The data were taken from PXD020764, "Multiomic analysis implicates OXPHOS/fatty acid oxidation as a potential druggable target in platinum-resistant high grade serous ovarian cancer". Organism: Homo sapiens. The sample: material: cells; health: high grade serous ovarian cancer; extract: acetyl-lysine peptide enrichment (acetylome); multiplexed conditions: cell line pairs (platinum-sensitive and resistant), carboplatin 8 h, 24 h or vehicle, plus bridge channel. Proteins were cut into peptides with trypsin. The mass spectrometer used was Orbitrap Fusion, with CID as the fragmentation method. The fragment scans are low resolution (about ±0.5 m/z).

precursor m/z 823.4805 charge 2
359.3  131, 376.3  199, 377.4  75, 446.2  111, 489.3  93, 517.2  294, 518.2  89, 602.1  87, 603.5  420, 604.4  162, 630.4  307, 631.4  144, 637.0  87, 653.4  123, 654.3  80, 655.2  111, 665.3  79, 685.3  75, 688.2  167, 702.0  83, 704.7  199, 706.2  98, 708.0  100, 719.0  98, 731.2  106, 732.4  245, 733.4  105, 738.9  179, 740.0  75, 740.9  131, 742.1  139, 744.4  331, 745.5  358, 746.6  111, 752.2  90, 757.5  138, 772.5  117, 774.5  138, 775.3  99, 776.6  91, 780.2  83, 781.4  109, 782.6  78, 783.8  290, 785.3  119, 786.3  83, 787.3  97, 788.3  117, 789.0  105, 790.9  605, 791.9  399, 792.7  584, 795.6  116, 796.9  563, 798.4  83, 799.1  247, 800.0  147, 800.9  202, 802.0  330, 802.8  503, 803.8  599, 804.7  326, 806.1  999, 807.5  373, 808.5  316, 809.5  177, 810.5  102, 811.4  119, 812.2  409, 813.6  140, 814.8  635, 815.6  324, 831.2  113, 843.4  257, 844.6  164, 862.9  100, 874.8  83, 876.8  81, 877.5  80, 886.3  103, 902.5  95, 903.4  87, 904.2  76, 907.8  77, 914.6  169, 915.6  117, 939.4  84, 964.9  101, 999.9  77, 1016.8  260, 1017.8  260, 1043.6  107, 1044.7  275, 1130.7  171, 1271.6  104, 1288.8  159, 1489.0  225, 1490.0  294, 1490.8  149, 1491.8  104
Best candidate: [+229.1629]-ESAINVAEGK[+42.0106]K[+229.1629] - 99%
PTMs: a TMT 6/10/11-plex tag on the N-terminus, acetylation on K10 and a TMT 6/10/11-plex tag on K11; Molecular formula: C66[13C]8H126N16[15N]2O23; Monoisotopic mass: 1644.9452 Da; Explained intensity: 27%; Bonds covered: 9 of 10; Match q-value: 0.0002; Taxon: Homo sapiens
Fragment annotation: p-18^2 (814.8) | y5 (803.8) | y3 (603.5) | b5 (744.4) | y5 iso1 (804.7) | b4 (630.4) | b3 (517.2) | y7 (1016.8) | b6 (843.4) | y4 (732.4) | y1 (376.3) | b7 (914.6) | y3 iso1 (604.4) | b4 iso1 (631.4) | b1 (359.3) | b7 iso1 (915.6) | b2 (446.2) | b8 (1043.6) | y4 iso1 (733.4) | y6 (902.5) | a3 (489.3) | b3 iso1 (518.2)